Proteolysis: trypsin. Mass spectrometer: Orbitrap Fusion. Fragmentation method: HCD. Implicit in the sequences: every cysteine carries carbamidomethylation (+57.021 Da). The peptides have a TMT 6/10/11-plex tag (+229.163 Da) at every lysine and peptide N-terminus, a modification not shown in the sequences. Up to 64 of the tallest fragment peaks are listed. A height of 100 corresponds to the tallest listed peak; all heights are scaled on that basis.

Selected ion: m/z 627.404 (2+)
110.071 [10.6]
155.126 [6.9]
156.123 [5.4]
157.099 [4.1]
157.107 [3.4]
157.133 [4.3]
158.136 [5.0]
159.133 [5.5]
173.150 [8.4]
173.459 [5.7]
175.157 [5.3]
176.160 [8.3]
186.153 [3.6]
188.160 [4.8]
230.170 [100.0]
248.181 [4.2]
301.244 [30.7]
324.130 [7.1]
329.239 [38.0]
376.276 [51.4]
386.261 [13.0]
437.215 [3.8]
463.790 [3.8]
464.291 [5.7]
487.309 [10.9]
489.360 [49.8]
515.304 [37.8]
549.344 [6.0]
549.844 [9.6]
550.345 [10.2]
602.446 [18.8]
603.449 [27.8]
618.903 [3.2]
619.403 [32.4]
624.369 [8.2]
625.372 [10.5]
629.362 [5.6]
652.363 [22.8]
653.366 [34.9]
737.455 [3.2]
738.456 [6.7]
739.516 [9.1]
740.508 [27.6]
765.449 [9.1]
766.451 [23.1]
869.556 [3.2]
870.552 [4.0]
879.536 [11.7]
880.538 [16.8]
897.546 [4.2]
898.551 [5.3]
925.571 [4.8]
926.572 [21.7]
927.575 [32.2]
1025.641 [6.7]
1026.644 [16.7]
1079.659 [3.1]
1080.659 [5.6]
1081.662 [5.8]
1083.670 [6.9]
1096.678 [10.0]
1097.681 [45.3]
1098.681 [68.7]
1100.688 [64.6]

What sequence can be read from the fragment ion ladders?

Precursor m/z = 627.404, charge = 2+, neutral mass = 1252.793 Da.

We read the y series from the C-terminus, starting from water plus a proton (19.018):
y1 376.276: +357.258 = K(+229.16)
y2 489.360: +113.084 = L/I
y3 602.446: +113.086 = L/I
y 925.571: +323.125 = a gap consistent with H + W
The whole peptide (MH+) lies 328.23 above the last y ion, matching V with the terminal +229.16

b fragments, read from the N-terminus, starting with one proton (1.007):
b1 329.239: +328.232 = V with the terminal +229.16
b2 386.261: +57.022 = G
b3 515.304: +129.043 = E
b4 652.363: +137.059 = H
b5 765.449: +113.086 = L/I
From the last b ion to the whole peptide (MH+ - H2O): 470.34 = a gap consistent with K(+229.16) + L/I

VGEHILK matches; calculated mass 1252.791 Da. The mass differences alone cannot distinguish L from I.

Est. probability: 0.99
Peak assignments:
ion	m/z
Imm-H	110.07
intact tag	230.17
a1	301.24
GEH internal	324.13
b1	329.24
y1	376.28
b2	386.26
GEHI internal	437.22
a3	487.31
y2	489.36
b3	515.30
y3	602.45
a4	624.37
b4	652.36
a5	737.46
b5	765.45
y6	925.57